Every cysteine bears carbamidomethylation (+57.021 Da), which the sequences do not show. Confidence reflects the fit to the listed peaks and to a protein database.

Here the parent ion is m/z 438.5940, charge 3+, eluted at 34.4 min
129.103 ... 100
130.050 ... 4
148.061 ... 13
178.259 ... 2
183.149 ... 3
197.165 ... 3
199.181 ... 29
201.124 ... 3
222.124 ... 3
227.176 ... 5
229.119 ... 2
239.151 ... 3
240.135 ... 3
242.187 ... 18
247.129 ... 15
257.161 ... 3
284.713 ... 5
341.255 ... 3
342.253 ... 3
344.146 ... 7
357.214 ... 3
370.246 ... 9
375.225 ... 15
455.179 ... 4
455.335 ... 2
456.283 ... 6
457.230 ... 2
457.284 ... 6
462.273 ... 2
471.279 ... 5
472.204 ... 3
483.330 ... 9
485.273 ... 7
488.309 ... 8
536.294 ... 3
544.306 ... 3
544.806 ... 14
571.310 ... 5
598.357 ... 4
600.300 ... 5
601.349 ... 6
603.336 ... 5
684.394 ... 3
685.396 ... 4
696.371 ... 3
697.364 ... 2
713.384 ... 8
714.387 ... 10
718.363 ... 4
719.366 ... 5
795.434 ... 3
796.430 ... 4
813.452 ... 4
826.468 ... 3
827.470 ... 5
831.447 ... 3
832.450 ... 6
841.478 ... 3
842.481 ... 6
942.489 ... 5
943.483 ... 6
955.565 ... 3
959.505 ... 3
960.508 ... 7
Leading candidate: LLKQLDDLKVE
Match confidence: firm
Other possibilities: none
Modifications: none | Molecular formula: C59H104N14O19 | Error: -0.0 ppm | Share of listed intensity explained: 37% | Cleavages seen: 9 of 10 | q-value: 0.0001 | Source protein: Large ribosomal subunit protein uL29 (RPL35, P42766) | Order not fixed by the main ion series: none
Peaks accounted for:
129.103 ... 100 ?
130.050 ... 4 y1-H2O
148.061 ... 13 y1
178.259 ... 2 ?
183.149 ... 3 ?
197.165 ... 3 ?
199.181 ... 29 a2
201.124 ... 3 ?
222.124 ... 3 ?
227.176 ... 5 b2
229.119 ... 2 y2-H2O
239.151 ... 3 ?
240.135 ... 3 ?
242.187 ... 18 ?
247.129 ... 15 y2
257.161 ... 3 ?
284.713 ... 5 ?
341.255 ... 3 LKV internal
342.253 ... 3 ?
344.146 ... 7 LDD internal
357.214 ... 3 y3-H2O
370.246 ... 9 LKQ internal
375.225 ... 15 y3
455.179 ... 4 ?
455.335 ... 2 a4
456.283 ... 6 DLKV internal
457.230 ... 2 LDDL internal
457.284 ... 6 ?
462.273 ... 2 ?
471.279 ... 5 y4-NH3
472.204 ... 3 QLDD internal
483.330 ... 9 b4
485.273 ... 7 KQLD internal
488.309 ... 8 y4
536.294 ... 3 ?
544.306 ... 3 y9^2
544.806 ... 14 ?
571.310 ... 5 ?
598.357 ... 4 ?
600.300 ... 5 ?
601.349 ... 6 ?
603.336 ... 5 y5
684.394 ... 3 ?
685.396 ... 4 ?
696.371 ... 3 ?
697.364 ... 2 ?
713.384 ... 8 ?
714.387 ... 10 ?
718.363 ... 4 y6
719.366 ... 5 ?
795.434 ... 3 ?
796.430 ... 4 ?
813.452 ... 4 ?
826.468 ... 3 b7
827.470 ... 5 ?
831.447 ... 3 y7
832.450 ... 6 ?
841.478 ... 3 ?
842.481 ... 6 ?
942.489 ... 5 ?
943.483 ... 6 ?
955.565 ... 3 ?
959.505 ... 3 y8
960.508 ... 7 ?

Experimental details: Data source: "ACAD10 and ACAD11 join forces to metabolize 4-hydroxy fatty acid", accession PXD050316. The sample was taken from Homo sapiens. The study examines how ACAD10 and ACAD11 metabolize 4-hydroxy fatty acids and how ACAD10 is internally cleaved during maturation. This dataset contains proteomic analysis of HA-tagged ACAD10 pulled down from HepG2 cells, used to map the internal cleavage site of ACAD10 by searching with trypsin or GluC (semi-specific) digestion settings. The sample: material: cell lysate affinity pull-down; extract: anti-HA pull-down. Digestion: Glu-C. The spectra come from Orbitrap Fusion Lumos, and fragmentation was by HCD.